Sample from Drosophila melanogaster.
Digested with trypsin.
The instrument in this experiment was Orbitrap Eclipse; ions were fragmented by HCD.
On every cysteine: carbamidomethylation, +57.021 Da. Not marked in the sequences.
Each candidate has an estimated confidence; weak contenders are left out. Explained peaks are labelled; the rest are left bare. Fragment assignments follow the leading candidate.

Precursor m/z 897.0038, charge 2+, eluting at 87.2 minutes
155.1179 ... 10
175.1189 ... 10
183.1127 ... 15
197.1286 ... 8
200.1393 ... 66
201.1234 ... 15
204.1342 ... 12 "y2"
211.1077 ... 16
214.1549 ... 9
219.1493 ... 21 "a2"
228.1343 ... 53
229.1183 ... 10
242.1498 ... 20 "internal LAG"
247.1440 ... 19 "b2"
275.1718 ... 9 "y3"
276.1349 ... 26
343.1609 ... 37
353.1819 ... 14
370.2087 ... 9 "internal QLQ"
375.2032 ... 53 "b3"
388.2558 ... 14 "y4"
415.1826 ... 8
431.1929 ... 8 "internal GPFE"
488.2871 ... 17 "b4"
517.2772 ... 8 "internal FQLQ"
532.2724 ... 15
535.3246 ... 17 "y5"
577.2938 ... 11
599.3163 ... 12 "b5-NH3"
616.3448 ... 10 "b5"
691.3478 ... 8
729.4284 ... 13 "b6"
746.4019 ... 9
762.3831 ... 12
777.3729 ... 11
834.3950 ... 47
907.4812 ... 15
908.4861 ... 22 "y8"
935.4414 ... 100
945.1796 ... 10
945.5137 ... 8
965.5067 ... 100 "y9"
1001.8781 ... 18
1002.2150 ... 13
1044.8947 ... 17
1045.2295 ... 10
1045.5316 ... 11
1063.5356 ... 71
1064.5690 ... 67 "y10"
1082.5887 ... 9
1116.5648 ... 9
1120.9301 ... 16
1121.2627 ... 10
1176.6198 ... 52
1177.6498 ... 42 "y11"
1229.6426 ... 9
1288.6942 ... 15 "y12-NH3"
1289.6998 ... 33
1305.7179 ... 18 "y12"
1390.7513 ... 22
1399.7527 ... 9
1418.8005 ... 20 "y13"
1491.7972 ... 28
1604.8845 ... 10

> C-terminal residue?
It is lysine (K).

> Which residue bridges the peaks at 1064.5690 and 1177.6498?
Spacing 113.0808 -> leucine or isoleucine (L/I), residue mass 113.0841.

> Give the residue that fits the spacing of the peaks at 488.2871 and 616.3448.
Gap: 128.0577 | Match: glutamine (Q) | Residue mass: 128.0586

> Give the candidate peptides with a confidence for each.
VFQLQLVGPFEFLAGK
Confidence in the match: 99%

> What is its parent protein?
Histone PARylation factor 1-like (CG1218, Q9VNI3), residues 174 to 189.

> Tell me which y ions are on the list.
y2, y3, y4, y5, y8, y9, y10, y11, y12 and y13.

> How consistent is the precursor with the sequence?
The expected m/z is 897.0034, making the error +0.4 ppm.